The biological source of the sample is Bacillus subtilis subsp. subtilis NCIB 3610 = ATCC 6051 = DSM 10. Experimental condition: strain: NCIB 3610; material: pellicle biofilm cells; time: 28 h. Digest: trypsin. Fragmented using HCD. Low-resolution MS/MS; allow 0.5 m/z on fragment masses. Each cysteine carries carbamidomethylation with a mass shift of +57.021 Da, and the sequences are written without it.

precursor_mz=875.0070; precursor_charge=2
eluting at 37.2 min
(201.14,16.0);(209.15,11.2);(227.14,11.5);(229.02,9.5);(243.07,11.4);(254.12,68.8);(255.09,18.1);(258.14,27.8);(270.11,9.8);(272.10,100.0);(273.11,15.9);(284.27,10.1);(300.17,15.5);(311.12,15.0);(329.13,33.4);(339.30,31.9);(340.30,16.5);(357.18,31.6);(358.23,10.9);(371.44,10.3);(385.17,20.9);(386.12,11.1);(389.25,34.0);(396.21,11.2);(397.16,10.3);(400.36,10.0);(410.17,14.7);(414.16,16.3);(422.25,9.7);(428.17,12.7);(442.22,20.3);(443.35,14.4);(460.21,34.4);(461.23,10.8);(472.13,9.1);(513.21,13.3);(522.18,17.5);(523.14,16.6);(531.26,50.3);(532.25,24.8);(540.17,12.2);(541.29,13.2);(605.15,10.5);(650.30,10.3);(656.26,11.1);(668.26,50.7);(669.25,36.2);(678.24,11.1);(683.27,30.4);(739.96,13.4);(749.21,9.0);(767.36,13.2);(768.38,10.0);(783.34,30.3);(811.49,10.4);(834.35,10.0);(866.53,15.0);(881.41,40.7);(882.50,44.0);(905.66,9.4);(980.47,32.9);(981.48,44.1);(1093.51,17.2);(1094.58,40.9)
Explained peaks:
y4 389.25
y5 460.21
y6 531.26
y7 668.26
y8 767.36
y9 881.41
y10 980.47
y11 1093.51
y14(2+) 683.27
y16(2+) 783.34
b3 272.10
b4 385.17
b5 442.22
b6 541.29
b7 656.26
y2-NH3 258.14
y7-H2O 650.30
b3-H2O 254.12
a4 357.18
a5 414.16
y6-H2O or a6 513.21
y5 M+1 461.23
Hits:
1) LASLGVDLVNVHAAGGKK [confident, 99%]
Elemental formula: C77H133N23O23 | Calculated monoisotopic mass: 1747.9945 Da | Error: +2.8 ppm | Matched intensity: 50% | Source protein: Orotidine 5'-phosphate decarboxylase (pyrF, P25971) | Residues whose order the peaks leave open: L1-A2, G15-K18